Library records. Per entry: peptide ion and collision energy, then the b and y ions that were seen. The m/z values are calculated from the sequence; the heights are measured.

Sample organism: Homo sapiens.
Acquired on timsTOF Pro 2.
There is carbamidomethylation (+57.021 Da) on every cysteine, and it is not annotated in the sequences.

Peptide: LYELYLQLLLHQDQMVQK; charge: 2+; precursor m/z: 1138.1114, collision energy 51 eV
277.155 66 b(2)
374.240 41 y(3)
406.197 18 b(3)
519.281 100 b(4)
633.339 41 y(5)
682.345 66 b(5)
795.429 66 b(6)
876.424 16 y(7)
1013.483 16 y(8)
1036.571 34 b(8)
1126.567 18 y(9)
1239.651 56 y(10)
1262.740 18 b(10)
1352.735 18 y(11)

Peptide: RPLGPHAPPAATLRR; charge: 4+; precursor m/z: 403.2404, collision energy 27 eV
254.161 16 b(2)
329.693 72 b(6)^2+
367.245 61 b(3)
392.743 100 y(7)^2+
424.267 93 b(4)
441.269 52 y(8)^2+
521.319 32 b(5)
533.301 12 b(11)^2+
658.378 41 b(6)
687.426 32 y(6)
727.423 12 y(14)^2+
784.479 13 y(7)
881.532 51 y(8)

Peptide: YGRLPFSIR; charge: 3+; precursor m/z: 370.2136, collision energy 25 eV
288.203 7 y(2)
294.169 58 b(5)^2+
375.235 32 y(3)
377.193 55 b(3)
473.285 100 y(8)^2+
490.277 27 b(4)
522.303 20 y(4)
619.356 35 y(5)
732.440 34 y(6)
734.398 23 b(6)

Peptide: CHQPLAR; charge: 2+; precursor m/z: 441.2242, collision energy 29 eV
298.097 79 b(2)
426.155 26 b(3)
456.293 100 y(4)
584.352 79 y(5)
707.329 45 b(6)
721.410 42 y(6)

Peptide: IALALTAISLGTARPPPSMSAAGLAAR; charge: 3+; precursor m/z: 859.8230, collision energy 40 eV
298.213 36 b(3)
317.193 14 y(3)
369.250 12 b(4)
424.226 16 y(9)^2+
482.334 16 b(5)
487.299 14 y(5)
516.269 23 y(11)^2+
564.795 64 y(12)^2+
583.381 24 b(6)
613.322 44 y(13)^2+
629.373 4 y(7)
654.419 10 b(7)
676.917 7 b(14)^2+
691.372 22 y(14)^2+
716.405 16 y(8)
726.891 21 y(15)^2+
767.503 17 b(8)
777.414 7 y(16)^2+
805.925 17 y(17)^2+
847.445 8 y(9)
862.467 17 y(18)^2+
905.983 32 y(19)^2+
962.525 20 y(20)^2+
967.619 4 b(10)
998.044 28 y(21)^2+
1010.567 4 b(21)^2+
1031.530 18 y(11)
1048.568 100 y(22)^2+
1105.110 27 y(23)^2+
1128.583 7 y(12)
1140.628 17 y(24)^2+
1197.170 3 y(25)^2+
1225.636 23 y(13)
1232.689 9 y(26)^2+
1352.826 4 b(14)
1381.737 8 y(14)

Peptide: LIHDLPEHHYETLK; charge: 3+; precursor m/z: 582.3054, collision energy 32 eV
395.708 56 y(6)^2+
464.238 54 y(7)^2+
479.261 29 b(4)
577.285 100 y(9)^2+
592.345 55 b(5)
653.350 68 y(5)
692.836 26 b(11)^2+
790.409 58 y(6)
927.468 13 y(7)

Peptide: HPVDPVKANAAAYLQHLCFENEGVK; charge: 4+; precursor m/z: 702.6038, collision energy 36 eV
235.119 27 b(2)
246.181 23 y(2)
303.203 65 y(3)
387.219 18 b(7)^2+
422.737 62 b(8)^2+
432.245 10 y(4)
449.214 21 b(4)
515.277 8 b(10)^2+
546.267 68 b(5)
546.288 43 y(5)
550.796 42 b(11)^2+
586.315 38 b(12)^2+
616.790 35 y(10)^2+
645.336 32 b(6)
667.846 34 b(13)^2+
675.331 9 y(6)
724.388 67 b(14)^2+
737.361 45 y(12)^2+
788.418 23 b(15)^2+
822.399 28 y(7)
854.412 9 y(14)^2+
889.930 8 y(15)^2+
958.510 8 b(9)
982.430 36 y(8)
982.470 100 y(17)^2+
1082.036 43 y(19)^2+
1095.514 27 y(9)
1131.560 27 b(20)^2+
1171.622 17 b(12)
1180.097 23 y(21)^2+
1232.573 34 y(10)

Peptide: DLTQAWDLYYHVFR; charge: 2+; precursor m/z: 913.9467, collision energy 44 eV
229.118 27 b(2)
322.187 100 y(2)
330.166 53 b(3)
421.256 56 y(3)
458.225 15 b(4)
529.262 62 b(5)
558.315 67 y(4)
715.341 79 b(6)
721.378 75 y(5)
884.441 67 y(6)
997.525 96 y(7)
1112.552 79 y(8)
1298.632 66 y(9)
1369.669 59 y(10)
1406.638 14 b(11)
1497.727 16 y(11)

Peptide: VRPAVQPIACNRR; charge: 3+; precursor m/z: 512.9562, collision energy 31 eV
326.200 85 b(6)^2+
424.267 100 b(4)
443.737 99 y(7)^2+
445.263 16 y(3)
507.767 38 y(8)^2+
523.335 97 b(5)
557.301 84 y(9)^2+
592.819 74 y(10)^2+
605.294 21 y(4)
641.346 78 y(11)^2+
651.394 71 b(6)
676.331 15 y(5)
886.468 18 y(7)
1014.526 18 y(8)

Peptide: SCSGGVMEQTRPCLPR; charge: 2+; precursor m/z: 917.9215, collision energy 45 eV
449.145 46 b(5)
642.339 17 y(5)
679.254 86 b(7)
808.296 100 b(8)
1193.504 41 b(11)

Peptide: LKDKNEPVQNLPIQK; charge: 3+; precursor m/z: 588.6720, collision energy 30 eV
243.158 100 y(4)^2+
357.213 65 b(3)
388.255 19 y(3)
413.227 38 b(7)^2+
462.761 47 b(8)^2+
485.308 39 y(4)
518.811 39 y(9)^2+
526.790 21 b(9)^2+
583.332 42 y(10)^2+
598.392 33 y(5)
599.351 38 b(5)
704.401 86 y(12)^2+
712.435 47 y(6)
728.394 20 b(6)
761.915 38 y(13)^2+
825.446 64 b(7)
840.494 10 y(7)
924.515 35 b(8)
939.562 27 y(8)
1036.615 11 y(9)
1052.573 41 b(9)